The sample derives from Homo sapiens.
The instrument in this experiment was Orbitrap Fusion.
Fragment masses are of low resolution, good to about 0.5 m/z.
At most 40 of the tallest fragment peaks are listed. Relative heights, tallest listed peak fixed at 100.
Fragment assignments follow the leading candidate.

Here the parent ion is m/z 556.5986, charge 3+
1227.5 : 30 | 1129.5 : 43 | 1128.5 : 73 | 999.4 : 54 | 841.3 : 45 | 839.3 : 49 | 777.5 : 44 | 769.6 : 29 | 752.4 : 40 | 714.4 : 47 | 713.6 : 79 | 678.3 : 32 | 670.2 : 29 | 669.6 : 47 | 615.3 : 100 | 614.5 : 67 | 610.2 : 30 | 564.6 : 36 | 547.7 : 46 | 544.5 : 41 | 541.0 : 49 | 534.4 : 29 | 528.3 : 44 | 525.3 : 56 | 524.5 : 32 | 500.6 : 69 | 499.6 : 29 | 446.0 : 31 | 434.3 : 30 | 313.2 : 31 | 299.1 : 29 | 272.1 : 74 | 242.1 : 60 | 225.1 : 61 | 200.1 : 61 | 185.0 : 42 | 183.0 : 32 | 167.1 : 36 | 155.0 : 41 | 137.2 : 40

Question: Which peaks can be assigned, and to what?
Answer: 185.0 [y1], 528.3 [y4], 615.3 [y5], 752.4 [y6], 839.3 [y7], 999.4 [y8], 500.6 [y8^2], 1128.5 [y9], 564.6 [y9^2], 713.6 [y12^2], 242.1 [b2], 167.1 [y1-18], 313.2 [y2 or b3], 614.5 [y10^2 or b11^2], 670.2 [b12-17^2 or y11-17^2], 678.3 [y11^2 or b12^2], 1227.5 [y10 or b11], 1129.5 [y9 isotope]

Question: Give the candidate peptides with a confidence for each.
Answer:
#1 LQAQVEC(cam)SHSSQQR(+10) 0.99